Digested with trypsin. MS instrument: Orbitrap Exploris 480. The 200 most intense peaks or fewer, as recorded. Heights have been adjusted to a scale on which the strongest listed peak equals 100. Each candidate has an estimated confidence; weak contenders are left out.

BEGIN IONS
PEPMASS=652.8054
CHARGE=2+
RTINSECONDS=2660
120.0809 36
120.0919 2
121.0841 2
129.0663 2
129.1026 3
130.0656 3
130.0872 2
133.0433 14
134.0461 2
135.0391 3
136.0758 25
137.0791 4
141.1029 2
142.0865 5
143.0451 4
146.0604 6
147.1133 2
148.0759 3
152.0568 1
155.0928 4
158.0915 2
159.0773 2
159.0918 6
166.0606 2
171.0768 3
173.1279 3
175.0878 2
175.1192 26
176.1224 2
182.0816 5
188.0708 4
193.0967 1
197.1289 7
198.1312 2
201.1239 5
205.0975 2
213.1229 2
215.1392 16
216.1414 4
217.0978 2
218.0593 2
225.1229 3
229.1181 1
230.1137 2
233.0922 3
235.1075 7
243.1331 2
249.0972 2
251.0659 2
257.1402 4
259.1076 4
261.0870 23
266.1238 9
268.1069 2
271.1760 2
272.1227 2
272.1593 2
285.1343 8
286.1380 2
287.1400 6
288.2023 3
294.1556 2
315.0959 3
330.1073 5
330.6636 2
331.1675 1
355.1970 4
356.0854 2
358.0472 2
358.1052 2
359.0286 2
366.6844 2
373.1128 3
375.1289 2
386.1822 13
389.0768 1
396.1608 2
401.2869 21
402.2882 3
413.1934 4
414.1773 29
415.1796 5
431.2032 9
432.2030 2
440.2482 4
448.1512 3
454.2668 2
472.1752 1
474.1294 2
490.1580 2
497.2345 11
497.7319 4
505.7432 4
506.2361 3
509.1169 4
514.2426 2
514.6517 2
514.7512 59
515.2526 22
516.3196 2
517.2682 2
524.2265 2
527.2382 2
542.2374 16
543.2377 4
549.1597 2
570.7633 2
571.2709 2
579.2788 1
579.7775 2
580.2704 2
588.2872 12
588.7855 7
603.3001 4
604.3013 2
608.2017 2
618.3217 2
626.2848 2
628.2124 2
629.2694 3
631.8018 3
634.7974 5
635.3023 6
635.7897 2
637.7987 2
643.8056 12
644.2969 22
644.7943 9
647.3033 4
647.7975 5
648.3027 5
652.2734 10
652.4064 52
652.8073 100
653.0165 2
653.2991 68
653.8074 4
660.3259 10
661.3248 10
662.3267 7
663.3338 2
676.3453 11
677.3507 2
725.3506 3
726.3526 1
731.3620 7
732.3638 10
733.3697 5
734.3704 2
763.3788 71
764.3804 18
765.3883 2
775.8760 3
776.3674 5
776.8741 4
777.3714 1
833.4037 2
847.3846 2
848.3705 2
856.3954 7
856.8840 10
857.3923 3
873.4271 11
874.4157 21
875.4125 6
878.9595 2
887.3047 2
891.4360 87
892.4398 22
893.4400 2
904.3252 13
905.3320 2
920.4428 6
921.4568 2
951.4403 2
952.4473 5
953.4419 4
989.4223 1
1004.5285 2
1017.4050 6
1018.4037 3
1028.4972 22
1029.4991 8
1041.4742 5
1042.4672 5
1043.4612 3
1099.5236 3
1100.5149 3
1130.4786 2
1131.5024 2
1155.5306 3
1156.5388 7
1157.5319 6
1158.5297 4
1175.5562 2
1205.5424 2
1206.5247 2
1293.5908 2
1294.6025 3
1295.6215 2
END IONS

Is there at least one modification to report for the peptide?
Yes, the peptide carries acetylation on the N-terminus and carbamidomethylation on C6.

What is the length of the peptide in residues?
Residue count: 10.

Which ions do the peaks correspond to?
[(652.8073, "prec(2+)"), (891.4360, "y7"), (763.3788, "y6"), (514.7512, "y8(2+)"), (120.0809, "immonium F"), (414.1773, "b3"), (175.1192, "y1"), (515.2526, "y8(2+) iso1"), (644.2969, "prec-NH3(2+)"), (892.4398, "y7 iso1"), (1028.4972, "y8"), (874.4157, "y7-NH3"), (401.2869, "y3"), (764.3804, "y6 iso1"), (542.2374, "b4"), (133.0433, "immonium C(cam)"), (904.3252, "b7"), (386.1822, "a3"), (643.8056, "prec-H2O(2+)"), (588.2872, "y9(2+)"), (873.4271, "y7-H2O"), (676.3453, "y5"), (266.1238, "internal HQ"), (644.7943, "prec-NH3(2+) iso1"), (1029.4991, "y8 iso1"), (285.1343, "internal FH"), (588.7855, "y9(2+) iso1"), (1017.4050, "b8"), (875.4125, "y7-NH3 iso1"), (415.1796, "b3 iso1"), (201.1239, "internal DL-CO"), (257.1402, "internal FH-CO"), (259.1076, "b2-H2O"), (505.7432, "y8-H2O(2+)"), (413.1934, "internal FHQ"), (543.2377, "b4 iso1"), (629.2694, "b5"), (506.2361, "y8-NH3(2+)"), (402.2882, "y3 iso1"), (288.2023, "y2"), (1018.4037, "b8 iso1"), (134.0461, "immonium C(cam) iso1"), (905.3320, "b7 iso1"), (158.0915, "y1-NH3"), (677.3507, "y5 iso1"), (524.2265, "b4-H2O"), (514.2426, "a4"), (516.3196, "y4"), (893.4400, "y7 iso2"), (765.3883, "y6 iso2"), (579.7775, "y9-NH3(2+)"), (887.3047, "b7-NH3"), (121.0841, "immonium F iso1"), (271.1760, "y2-NH3"), (1175.5562, "y9"), (176.1224, "y1 iso1"), (286.1380, "internal FH iso1"), (579.2788, "y9-H2O(2+)"), (989.4223, "a8"), (229.1181, "internal DL")]

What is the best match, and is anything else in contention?
[Acetyl]-SFHQSC[Carbamidomethyl]DLIR
ID confidence: 0.99

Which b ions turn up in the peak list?
b3, b4, b5, b7 and b8.